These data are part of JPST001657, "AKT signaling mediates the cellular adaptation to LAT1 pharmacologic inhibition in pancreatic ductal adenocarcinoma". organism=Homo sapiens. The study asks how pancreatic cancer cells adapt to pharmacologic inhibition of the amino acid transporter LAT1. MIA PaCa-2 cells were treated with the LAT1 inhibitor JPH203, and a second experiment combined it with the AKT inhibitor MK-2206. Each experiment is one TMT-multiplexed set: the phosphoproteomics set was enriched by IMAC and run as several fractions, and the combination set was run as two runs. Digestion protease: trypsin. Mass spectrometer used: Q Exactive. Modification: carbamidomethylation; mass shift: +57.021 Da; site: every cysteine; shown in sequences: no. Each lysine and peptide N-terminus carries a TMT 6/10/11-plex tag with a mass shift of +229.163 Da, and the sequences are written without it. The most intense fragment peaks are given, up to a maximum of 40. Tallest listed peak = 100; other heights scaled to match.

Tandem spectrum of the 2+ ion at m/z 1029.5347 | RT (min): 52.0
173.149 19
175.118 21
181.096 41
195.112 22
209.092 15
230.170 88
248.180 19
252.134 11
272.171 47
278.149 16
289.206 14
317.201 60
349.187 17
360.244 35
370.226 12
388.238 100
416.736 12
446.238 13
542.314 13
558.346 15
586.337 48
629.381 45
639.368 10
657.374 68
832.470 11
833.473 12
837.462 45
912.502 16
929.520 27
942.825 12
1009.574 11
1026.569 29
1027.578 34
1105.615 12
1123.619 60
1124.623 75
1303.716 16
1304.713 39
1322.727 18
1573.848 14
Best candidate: SAPTAPT[Phospho]PPPPPPPATPR (99%)
Modified residues: phosphorylation on T7
Formula: C88[13C]4H146N22[15N]O28P
Calculated mass: 2057.0550 Da
Precursor mass error: -0.1 ppm
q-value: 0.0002
Protein: Zinc finger MYM-type protein 3 (ZMYM3, Q14202)
Organism: Homo sapiens
Measured neutral mass: 2057.055 Da
Peak identities:
y1+: 175.118
internal PP: 195.112
intact tag: 230.170
y2+: 272.171
a1+: 289.206
b1+: 317.201
a2+: 360.244
b2-H2O+: 370.226
b2+: 388.238
a4+: 558.346
b4+: 586.337
a5+: 629.381
b5-H2O+: 639.368
b5+: 657.374
y8+: 832.470
y8+ M+1: 833.473
b7-H3PO4+: 837.462
y9+: 929.520
y10+: 1026.569
y10+ M+1: 1027.578
y11-H2O+: 1105.615
y11+: 1123.619
y11+ M+1: 1124.623
y13-H3PO4+: 1303.716
b12-H3PO4+: 1322.727